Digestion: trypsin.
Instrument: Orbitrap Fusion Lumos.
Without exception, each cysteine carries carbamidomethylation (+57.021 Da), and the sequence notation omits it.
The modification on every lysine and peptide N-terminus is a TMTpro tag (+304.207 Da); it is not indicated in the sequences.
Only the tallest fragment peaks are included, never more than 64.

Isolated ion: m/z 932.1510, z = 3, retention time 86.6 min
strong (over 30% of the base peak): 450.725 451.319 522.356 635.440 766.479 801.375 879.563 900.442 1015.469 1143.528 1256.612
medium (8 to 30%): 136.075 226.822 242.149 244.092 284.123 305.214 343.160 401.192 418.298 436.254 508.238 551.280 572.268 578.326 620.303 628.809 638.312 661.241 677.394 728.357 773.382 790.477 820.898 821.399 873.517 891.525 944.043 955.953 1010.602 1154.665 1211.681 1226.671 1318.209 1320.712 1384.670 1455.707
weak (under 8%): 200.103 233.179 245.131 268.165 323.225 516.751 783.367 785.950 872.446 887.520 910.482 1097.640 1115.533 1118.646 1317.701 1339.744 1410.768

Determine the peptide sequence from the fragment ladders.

With a charge of 3+, the precursor at m/z 932.1510 amounts to 2793.431 Da as a neutral molecule.

y-ion series, C-terminus onward, starting at 19.018 (water plus a proton):
y1 451.319: +432.301 = K(+304.21)
y2 522.356: +71.037 = A
y3 635.440: +113.084 = L/I
y4 766.479: +131.039 = M
y5 879.563: +113.084 = L/I
y6 1010.602: +131.039 = M
y7 1097.640: +87.038 = S
y8 1154.665: +57.025 = G
y9 1211.681: +57.016 = G
y10 1339.744: +128.063 = Q
y11 1410.768: +71.024 = A
Remainder from the last y ion to MH+: 1383.67 = an unresolved gap

Series: b; read from: N-terminus; start: a proton (1.007):
b1 436.254: +435.247 = M with the terminal +304.21
b2 551.280: +115.026 = D
b3 638.312: +87.032 = S
b4 801.375: +163.063 = Y
b5 900.442: +99.067 = V
b6 1015.469: +115.027 = D
b7 1143.528: +128.059 = Q
b8 1256.612: +113.084 = L/I
b9 1384.670: +128.058 = Q
b10 1455.707: +71.037 = A

Matched to MDSYVDQLQAQGGSMIMLAK, 2793.436 Da calc. The ladders do not distinguish L from I.

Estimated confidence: almost certain
Ion assignments:
522.356 → y2
451.319 → y1
801.375 → b4
766.479 → y4
900.442 → b5
635.440 → y3
1143.528 → b7
1015.469 → b6
1256.612 → b8
879.563 → y5
1384.670 → b9
638.312 → b3
551.280 → b2
244.092 → DQ internal
1455.707 → b10
1211.681 → y9
1010.602 → y6
1154.665 → y8
305.214 → whole tag
773.382 → a4
436.254 → b1
343.160 → VDQ internal
620.303 → b3-H2O
136.075 → immonium Y
242.149 → QL internal
1339.744 → y10
783.367 → b4-H2O
1097.640 → y7
1115.533 → a7
200.103 → QA internal
1410.768 → y11
872.446 → a5
245.131 → MI internal